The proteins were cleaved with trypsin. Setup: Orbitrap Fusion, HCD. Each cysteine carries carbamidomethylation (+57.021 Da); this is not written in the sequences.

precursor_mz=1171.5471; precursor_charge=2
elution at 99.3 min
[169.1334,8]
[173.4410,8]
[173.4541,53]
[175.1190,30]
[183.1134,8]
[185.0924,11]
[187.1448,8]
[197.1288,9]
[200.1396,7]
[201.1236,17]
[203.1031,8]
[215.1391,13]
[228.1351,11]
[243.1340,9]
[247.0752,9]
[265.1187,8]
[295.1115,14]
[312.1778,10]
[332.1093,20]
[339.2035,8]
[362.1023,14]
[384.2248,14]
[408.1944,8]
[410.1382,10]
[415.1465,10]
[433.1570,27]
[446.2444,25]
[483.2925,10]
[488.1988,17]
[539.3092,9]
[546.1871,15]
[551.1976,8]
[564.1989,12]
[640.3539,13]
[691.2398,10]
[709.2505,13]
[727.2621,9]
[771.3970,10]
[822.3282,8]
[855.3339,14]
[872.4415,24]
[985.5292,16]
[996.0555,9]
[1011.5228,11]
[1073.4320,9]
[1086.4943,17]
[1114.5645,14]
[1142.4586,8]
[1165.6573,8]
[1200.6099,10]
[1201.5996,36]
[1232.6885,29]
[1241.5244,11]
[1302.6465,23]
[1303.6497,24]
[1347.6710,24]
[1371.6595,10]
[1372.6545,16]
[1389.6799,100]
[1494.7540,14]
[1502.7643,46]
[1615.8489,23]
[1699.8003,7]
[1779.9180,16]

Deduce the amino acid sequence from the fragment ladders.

With a charge of 2+, the precursor at m/z 1171.5471 amounts to 2341.080 Da as a neutral molecule.

Stepping through the y ions from the C-terminus, beginning from water plus a proton (19.018):
y1 175.1190: +156.1012 = R
y2 312.1778: +137.0588 = H
y4 539.3092: +227.1314 = a gap (could be A + R, or L/I + N, or Q + V, in either order)
y5 640.3539: +101.0447 = T
y6 771.3970: +131.0431 = M
y7 872.4415: +101.0445 = T
y8 985.5292: +113.0877 = L/I
y9 1114.5645: +129.0353 = E
y10 1201.5996: +87.0351 = S
y11 1302.6465: +101.0469 = T
y12 1389.6799: +87.0334 = S
y13 1502.7643: +113.0844 = L/I
y14 1615.8489: +113.0846 = L/I
Subtract the last y ion from the whole peptide (MH+): 726.24 = a stretch of undetermined residues

The b series is read from the N-terminus and starts from a proton (1.007):
b2 203.1031: +202.0958 = a gap (could be A + M, or T + T, in either order)
b4 433.1570: +230.0539 = maybe D + D
b5 564.1989: +131.0419 = M
b6 727.2621: +163.0632 = Y

Sequence with mass gaps: [202.0958 Da][230.0539 Da]MYLLSTSELTMT[227.1314 Da]HR. Each L may be isoleucine.

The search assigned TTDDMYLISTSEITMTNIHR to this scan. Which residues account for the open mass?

The gap of 202.0958 is TT, calculated 202.095.
The gap of 230.0539 is DD, calculated 230.054.
The gap of 227.1314 is NI, calculated 227.127.
Its calculated mass is 2341.093 Da, and the precursor gives 2341.080.

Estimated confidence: fairly high
Peaks accounted for: 175.1190 = y1 | 183.1134 = IS-18 internal | 185.0924 = b2-18 | 187.1448 = IT-28 internal | 197.1288 = IT-18 internal | 200.1396 = NI-28 internal | 201.1236 = IS internal | 203.1031 = b2 | 215.1391 = IT internal | 228.1351 = NI internal | 243.1340 = EI internal | 247.0752 = DM internal | 295.1115 = MY internal | 312.1778 = y2 | 332.1093 = TDD internal | 362.1023 = DDM internal | 408.1944 = MYL internal | 410.1382 = DMY internal | 415.1465 = b4-18 | 433.1570 = b4 | 539.3092 = y4 | 546.1871 = b5-18 | 564.1989 = b5 | 640.3539 = y5 | 709.2505 = b6-18 | 727.2621 = b6 | 771.3970 = y6 | 822.3282 = b7-18 | 872.4415 = y7 | 985.5292 = y8 | 1114.5645 = y9 | 1201.5996 = y10 | 1302.6465 = y11 | 1303.6497 = y11 13C | 1371.6595 = y12-18 | 1372.6545 = y12-17 | 1389.6799 = y12 | 1502.7643 = y13 | 1615.8489 = y14